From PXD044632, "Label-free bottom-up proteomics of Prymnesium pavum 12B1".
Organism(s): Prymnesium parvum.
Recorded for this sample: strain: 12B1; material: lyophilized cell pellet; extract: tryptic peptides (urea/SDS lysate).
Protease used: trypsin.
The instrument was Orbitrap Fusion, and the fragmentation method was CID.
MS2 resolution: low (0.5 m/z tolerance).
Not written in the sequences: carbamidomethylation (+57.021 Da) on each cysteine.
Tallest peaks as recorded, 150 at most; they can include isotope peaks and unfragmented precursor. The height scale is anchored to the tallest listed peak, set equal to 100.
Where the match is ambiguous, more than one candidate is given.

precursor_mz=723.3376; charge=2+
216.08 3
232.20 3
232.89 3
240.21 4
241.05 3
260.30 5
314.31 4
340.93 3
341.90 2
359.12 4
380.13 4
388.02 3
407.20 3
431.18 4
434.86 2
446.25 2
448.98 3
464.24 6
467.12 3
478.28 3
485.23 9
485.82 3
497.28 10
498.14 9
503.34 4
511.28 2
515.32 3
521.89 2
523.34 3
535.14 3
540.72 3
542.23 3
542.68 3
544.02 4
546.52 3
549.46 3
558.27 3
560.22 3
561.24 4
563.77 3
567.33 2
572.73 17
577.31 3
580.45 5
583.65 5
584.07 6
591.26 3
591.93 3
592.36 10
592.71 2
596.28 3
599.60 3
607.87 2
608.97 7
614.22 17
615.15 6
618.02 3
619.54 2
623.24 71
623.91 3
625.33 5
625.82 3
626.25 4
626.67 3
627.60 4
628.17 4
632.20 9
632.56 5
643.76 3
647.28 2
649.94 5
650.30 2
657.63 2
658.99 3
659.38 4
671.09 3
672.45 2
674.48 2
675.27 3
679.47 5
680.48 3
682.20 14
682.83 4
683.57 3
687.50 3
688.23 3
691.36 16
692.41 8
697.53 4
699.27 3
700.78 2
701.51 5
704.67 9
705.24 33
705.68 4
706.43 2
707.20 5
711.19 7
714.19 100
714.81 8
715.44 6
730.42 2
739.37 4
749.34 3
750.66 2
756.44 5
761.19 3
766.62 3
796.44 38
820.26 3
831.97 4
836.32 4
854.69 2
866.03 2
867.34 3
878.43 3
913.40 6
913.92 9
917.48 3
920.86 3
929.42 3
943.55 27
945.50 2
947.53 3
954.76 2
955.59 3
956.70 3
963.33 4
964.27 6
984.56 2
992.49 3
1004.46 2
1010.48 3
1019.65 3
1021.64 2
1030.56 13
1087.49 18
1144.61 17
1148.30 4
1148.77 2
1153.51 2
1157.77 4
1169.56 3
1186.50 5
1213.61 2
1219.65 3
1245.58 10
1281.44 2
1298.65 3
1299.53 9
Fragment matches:
- 260.30: y2 +LK
- 407.20: y3 +M(ox)
- 464.24: y4 +G
- 592.36: y5 +Q
- 739.37: y6 +M(ox)
- 796.44: y7 +G
- 943.55: y8 +F
- 1030.56: y9 +S
- 1087.49: y10 +G
- 1144.61: y11 +G
- 572.73: y11^2+
- 1245.58: y12 +T
- 623.24: y12^2+
- 503.34: b6
- 650.30: b7 +F
- 1186.50: b12
- 1299.53: b13 +L
- 446.25: y4-H2O
- 485.23: b6-H2O
- 714.19: precursor-H2O^2+
Possible sequences:
* SLTGGSFGM(ox)QGM(ox)LK | 99%
Theoretical neutral mass: 1444.6690 Da | Cleavages seen: 12 of 13 | Source protein: CCT-theta (AB1Y20_011007, A0AB34IKJ1) | Protein positions: 6-19 | Protein's organism: Prymnesium parvum | Precursor neutral mass: 1444.661 Da | Stretches of unproven order: S1-L2